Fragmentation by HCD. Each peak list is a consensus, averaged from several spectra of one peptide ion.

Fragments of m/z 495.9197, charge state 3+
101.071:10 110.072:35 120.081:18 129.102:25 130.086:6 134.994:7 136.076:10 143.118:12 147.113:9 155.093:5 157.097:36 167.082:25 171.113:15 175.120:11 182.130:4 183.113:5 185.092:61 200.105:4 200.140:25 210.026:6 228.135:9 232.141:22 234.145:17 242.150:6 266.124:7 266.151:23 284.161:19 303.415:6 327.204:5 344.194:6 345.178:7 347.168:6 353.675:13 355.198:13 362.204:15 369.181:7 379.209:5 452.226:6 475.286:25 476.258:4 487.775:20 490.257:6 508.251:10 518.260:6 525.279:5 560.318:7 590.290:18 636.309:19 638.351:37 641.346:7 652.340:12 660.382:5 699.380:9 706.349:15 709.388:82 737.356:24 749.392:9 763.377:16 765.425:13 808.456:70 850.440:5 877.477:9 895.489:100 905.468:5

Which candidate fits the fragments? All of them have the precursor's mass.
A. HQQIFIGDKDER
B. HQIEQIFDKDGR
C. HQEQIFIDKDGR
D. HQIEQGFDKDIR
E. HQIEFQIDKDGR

B

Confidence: almost certain
Fragment matches:
imm. H 110.072
y6+ 737.356
y2+ 232.141
b5+ 636.309
imm. F 120.081
y5+ 590.290
y1+ 175.120
imm. Q 101.071
b4+ 508.251
b6+ 749.392
b2+ 266.124
y6++ 369.181
y3+ 347.168
y7+ 850.440
b3+ 379.209